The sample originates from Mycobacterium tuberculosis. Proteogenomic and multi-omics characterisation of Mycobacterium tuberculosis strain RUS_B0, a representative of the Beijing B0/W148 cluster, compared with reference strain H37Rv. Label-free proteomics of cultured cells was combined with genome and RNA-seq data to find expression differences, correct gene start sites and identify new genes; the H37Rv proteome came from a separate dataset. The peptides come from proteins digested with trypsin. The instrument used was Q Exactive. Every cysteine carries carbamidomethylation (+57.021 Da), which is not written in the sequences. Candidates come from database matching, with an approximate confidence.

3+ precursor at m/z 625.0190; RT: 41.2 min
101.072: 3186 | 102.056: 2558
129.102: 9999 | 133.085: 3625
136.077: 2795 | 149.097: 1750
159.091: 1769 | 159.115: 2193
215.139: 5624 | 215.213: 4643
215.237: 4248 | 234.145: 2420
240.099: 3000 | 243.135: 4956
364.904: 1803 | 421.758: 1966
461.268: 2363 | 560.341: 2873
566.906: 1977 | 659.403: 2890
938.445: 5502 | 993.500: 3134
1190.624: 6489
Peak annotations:
ion	m/z
imm. Q	101.072
y1-H2O	129.102
imm. Y	136.077
a2	215.139
y2	234.145
b2	243.135
y4	461.268
y5	560.341
y6	659.403
y11	1190.624
Best candidate: IEQALKPGDYVVVQVSK
P(correct): 0.90
Could also be: none
Modifications: none; Theoretical neutral mass: 1872.0357 Da; Error: -0.3 ppm; Share of listed intensity explained: 53%; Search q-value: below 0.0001; Species: Mycobacterium tuberculosis; Measured neutral mass: 1872.035 Da